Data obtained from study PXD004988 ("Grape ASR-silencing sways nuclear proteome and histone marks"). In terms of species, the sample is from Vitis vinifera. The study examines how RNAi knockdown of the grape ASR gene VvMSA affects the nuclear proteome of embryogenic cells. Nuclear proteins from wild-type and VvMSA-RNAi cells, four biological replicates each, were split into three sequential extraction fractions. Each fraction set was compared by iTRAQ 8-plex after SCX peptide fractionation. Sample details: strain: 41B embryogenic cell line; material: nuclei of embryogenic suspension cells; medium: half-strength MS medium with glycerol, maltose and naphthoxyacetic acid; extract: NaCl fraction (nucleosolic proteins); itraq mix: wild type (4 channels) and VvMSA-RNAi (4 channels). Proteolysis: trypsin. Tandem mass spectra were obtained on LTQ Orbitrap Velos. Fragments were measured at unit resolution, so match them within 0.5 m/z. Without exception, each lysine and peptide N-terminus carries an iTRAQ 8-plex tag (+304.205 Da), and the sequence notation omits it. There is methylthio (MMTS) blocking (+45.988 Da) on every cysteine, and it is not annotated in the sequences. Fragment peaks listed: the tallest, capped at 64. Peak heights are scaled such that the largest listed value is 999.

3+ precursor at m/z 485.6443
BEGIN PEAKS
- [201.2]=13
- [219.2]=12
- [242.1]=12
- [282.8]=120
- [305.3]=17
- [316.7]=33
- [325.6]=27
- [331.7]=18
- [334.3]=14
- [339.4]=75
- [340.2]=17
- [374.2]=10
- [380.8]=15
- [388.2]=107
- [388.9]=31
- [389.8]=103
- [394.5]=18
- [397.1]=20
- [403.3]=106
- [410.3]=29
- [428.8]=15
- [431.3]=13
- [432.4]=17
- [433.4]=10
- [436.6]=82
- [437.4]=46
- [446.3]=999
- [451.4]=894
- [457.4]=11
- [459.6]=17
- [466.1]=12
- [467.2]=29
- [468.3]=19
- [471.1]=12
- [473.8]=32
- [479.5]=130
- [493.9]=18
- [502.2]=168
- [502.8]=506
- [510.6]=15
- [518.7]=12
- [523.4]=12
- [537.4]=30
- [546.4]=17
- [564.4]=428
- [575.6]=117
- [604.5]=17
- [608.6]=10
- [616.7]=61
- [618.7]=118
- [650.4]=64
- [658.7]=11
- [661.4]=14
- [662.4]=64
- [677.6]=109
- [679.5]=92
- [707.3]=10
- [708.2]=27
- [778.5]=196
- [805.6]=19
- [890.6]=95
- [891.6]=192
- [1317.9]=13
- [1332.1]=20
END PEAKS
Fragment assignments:
451.4 → y1 +K
564.4 → y2 +L
282.8 → y2++
677.6 → y3 +L
339.4 → y3++
805.6 → y4 +Q
403.3 → y4++
537.4 → b2 +MT
650.4 → b3 +I
778.5 → b4 +Q
389.8 → b4++
891.6 → b5 +L
446.3 → b5++
502.8 → b6++ +L
Proposed sequence: MTIQLLK
P(correct): 50%
Also possible: MTLQLIK [50%]
These differ only by I and L, which have the same mass.